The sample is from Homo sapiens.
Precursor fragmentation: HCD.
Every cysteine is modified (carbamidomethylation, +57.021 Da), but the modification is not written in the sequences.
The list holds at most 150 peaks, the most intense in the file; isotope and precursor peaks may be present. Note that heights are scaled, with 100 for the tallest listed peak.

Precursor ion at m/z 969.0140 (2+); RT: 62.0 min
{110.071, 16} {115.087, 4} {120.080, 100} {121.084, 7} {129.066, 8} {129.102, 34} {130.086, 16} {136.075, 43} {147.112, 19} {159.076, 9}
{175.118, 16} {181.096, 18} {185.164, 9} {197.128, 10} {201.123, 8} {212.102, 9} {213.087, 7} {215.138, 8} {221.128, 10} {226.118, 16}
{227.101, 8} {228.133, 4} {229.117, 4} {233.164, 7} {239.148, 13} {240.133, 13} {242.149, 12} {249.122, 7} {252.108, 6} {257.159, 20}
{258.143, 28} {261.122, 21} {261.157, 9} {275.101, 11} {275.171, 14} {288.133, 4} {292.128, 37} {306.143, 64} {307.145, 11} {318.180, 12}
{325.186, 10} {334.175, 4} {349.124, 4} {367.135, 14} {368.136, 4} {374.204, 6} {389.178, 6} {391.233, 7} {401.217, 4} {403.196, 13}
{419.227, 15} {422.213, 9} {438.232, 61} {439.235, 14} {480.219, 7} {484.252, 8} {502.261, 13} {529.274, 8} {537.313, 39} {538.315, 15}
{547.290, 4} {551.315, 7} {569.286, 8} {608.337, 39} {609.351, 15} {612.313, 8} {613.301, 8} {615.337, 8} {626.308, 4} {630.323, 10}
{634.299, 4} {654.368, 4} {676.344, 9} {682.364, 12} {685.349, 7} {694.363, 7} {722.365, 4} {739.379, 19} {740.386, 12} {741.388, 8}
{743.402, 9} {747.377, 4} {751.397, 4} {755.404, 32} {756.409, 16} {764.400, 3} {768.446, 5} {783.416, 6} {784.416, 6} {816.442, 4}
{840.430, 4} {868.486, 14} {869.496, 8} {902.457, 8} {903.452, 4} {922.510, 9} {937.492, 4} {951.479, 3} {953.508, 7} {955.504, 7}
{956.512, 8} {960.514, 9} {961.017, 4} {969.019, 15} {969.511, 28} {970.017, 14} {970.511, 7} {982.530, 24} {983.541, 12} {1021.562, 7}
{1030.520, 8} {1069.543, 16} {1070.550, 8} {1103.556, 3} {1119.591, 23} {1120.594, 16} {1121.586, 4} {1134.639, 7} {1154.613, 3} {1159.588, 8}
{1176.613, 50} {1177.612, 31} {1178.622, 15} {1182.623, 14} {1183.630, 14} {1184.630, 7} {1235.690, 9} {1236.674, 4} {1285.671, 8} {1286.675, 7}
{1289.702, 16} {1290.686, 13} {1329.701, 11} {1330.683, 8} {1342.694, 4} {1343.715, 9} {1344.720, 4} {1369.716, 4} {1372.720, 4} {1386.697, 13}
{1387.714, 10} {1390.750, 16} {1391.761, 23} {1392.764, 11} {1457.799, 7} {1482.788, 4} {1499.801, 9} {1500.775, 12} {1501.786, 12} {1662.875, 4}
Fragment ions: y_1 (147.112) | y_2 (275.171) | y_3 (438.232) | y_4 (551.315) | y_5 (608.337) | y_6 (755.404) | y_7 (868.486) | y_8 (982.530) | y_9 (1119.591) | y_10 (1176.613) | y_11 (1289.702) | y_12 (1390.750) | y_14^2+ (816.442) | b_2 (159.076) | b_3 (306.143) | b_4 (419.227) | b_5 (547.290) | b_9 (955.504) | b_10 (1069.543) | b_11 (1182.623) | b_12 (1329.701) | b_13 (1386.697) | b_14 (1499.801) | b_15 (1662.875) | y_1-H2O (129.102) | y_1-NH3 (130.086) | y_2-H2O (257.159) | y_2-NH3 (258.143) | y_10-NH3 (1159.588) | y_12-H2O (1372.720) | y_13-H2O (1500.775) | y_13-NH3^2+ (751.397) | b_3-H2O (288.133) | b_4-H2O (401.217) | b_5-H2O (529.274) | b_6-H2O (630.323) | b_7-H2O (743.402) | b_9-H2O (937.492) | b_13-NH3^2+ (685.349) | b_14-NH3 (1482.788) | a_4 (391.233) | parent-NH3^2+ (960.514) | parent^2+ (969.019) | TL-H2O internal (197.128) | TL internal (215.138) | NL internal (228.133) | FL-CO internal (233.164) | LQ internal (242.149) | HN internal (252.108) | FL internal (261.157) | YQ internal (292.128) | GFL internal (318.180) | GIY internal (334.175) | LGHN internal (422.213) | imm(H) (110.071) | imm(F) (120.080) | imm(Y) (136.075) | imm(F) 13C (121.084) | b_3 13C (307.145) | y_3 13C (439.235) | y_6 13C (756.409) | y_7 13C (869.496) | b_9 13C (956.512) | parent-NH3^2+ 13C (961.017) | y_8 13C (983.541) | b_10 13C (1070.550) | y_9 13C (1120.594) | y_10 13C (1177.612) | y_10 13C2 (1178.622) | b_11 13C (1183.630) | b_11 13C2 (1184.630) | y_12 13C (1391.761) | y_12 13C2 (1392.764) | y_13-H2O 13C (1501.786)
First choice: TGFLQTLGHNLFGIYQK
Confidence: very strong, 99%
Modifications: none
Formula: C91H137N23O24
Monoisotopic mass: 1936.0207 Da
Share of listed intensity explained: 64%
Taxon: Homo sapiens
Neutral mass: 1936.013 Da